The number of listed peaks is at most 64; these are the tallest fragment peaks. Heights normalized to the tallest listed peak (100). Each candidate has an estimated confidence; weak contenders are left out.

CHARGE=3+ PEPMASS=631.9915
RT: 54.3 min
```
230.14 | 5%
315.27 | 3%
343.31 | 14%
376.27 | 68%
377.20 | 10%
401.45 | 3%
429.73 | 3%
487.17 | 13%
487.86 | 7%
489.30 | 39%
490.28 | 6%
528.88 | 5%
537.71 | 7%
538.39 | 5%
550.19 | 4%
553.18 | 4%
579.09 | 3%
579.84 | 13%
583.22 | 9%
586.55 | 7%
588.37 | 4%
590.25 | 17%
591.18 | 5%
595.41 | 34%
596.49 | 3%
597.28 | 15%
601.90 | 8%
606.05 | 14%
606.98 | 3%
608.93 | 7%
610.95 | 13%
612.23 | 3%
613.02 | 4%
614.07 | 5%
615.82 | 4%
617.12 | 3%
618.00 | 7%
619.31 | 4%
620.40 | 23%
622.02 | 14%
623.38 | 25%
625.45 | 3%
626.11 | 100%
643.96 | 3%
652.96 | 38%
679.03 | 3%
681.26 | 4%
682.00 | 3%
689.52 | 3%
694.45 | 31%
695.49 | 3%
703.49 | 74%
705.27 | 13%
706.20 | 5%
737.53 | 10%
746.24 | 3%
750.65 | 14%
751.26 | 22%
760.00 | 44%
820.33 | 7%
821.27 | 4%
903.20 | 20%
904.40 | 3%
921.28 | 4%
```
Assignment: [TMT6plex]-HTQDFDTDDTLK[TMT6plex]
Certainty: high, 99%
PTMs: a TMT 6/10/11-plex tag on the N-terminus and a TMT 6/10/11-plex tag on K12
Calculated monoisotopic mass: 1892.9522 Da
Precursor mass error: +0.3 ppm
Intensity explained: 61%
Cleavages seen: 6 of 11
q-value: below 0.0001
Protein match: Ras-specific guanine nucleotide-releasing factor 1 (Rasgrf1, P27671)
Location: 954-965
Organism: Mus musculus
Ion assignments: y1 (376.27) | y1+i (377.20) | b6^2 (487.17) | y2 (489.30) | y2+i (490.28) | b7^2 (537.71) | y8-H2O^2 (583.22) | y3 (590.25) | y3+i (591.18) | b8^2 (595.41) | precursor-H2O^3 (626.11) | b9^2 (652.96) | b10^2 (703.49) | y4 (705.27) | y4+i (706.20) | b11-NH3^2 or b11-H2O^2 (751.26) | b11^2 (760.00) | y5 (820.33) | y5+i (821.27) | y6 (921.28)

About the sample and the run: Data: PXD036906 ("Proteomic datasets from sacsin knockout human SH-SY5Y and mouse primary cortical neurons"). Species sampled: Mus musculus. The protein sample was treated with trypsin for digestion. Fragmentation by CID. Fragment tolerance: 0.5 m/z.